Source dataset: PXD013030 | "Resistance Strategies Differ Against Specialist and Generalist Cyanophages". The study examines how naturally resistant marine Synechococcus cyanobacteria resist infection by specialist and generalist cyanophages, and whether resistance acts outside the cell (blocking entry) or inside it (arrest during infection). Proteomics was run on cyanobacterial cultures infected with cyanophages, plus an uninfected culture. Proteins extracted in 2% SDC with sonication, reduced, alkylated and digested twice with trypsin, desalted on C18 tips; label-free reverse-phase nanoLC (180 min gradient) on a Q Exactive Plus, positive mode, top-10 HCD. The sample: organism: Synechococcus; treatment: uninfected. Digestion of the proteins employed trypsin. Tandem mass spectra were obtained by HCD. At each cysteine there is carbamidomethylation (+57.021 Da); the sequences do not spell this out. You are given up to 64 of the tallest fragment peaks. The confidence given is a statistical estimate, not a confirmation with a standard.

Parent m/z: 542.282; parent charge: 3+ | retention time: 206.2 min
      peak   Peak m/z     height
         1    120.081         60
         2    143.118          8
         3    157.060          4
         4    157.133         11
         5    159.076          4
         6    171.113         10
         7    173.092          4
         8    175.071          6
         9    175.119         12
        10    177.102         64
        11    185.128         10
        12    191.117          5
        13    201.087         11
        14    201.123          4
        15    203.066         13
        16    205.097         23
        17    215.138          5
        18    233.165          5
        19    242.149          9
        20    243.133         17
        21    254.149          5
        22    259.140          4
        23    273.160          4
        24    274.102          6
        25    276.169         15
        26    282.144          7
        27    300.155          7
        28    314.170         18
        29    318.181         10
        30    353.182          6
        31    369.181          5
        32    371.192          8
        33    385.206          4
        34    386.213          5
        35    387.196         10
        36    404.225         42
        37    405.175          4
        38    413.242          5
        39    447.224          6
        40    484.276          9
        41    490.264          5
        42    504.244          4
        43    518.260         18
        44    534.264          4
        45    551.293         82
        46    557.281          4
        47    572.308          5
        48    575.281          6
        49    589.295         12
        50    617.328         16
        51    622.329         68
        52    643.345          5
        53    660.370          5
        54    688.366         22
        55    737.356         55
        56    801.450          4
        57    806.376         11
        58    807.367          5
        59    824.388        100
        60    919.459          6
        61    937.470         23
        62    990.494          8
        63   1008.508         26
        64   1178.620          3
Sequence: GFIEAVALSDAFQTR [99%]
Formula: C73H113N19O23
Monoisotopic mass: 1623.8257 Da
Explained intensity: 90%
Bond coverage: 13 of 14
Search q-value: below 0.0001
Neutral mass: 1623.824 Da
Order not shown by the fragments: G1-F2
Labelled peaks: 175.119 y1, 276.169 y2, 404.225 y3, 551.293 y4, 622.329 y5, 737.356 y6, 369.181 y6^2+, 824.388 y7, 937.470 y8, 1008.508 y9, 1178.620 y11, 205.097 b2, 318.181 b3, 447.224 b4, 518.260 b5, 617.328 b6, 688.366 b7, 801.450 b8, 259.140 y2-NH3, 386.213 y3-H2O, 387.196 y3-NH3, 534.264 y4-NH3, 806.376 y7-H2O, 807.367 y7-NH3, 919.459 y8-H2O, 990.494 y9-H2O, 177.102 a2, 490.264 a5, 660.370 a7, 143.118 internal-AV-CO, 157.133 internal-AL-CO, 171.113 internal-AV, 173.092 internal-EA-CO, 175.071 internal-SD-CO, 185.128 internal-AL, 201.087 internal-EA, 201.123 internal-LS, 203.066 internal-SD, 215.138 internal-IE-CO, 242.149 internal-AVA, 243.133 internal-IE, 274.102 internal-SDA, 282.144 internal-EAV-H2O, 300.155 internal-EAV, 314.170 internal-IEA, 371.192 internal-EAVA, 120.081 immonium F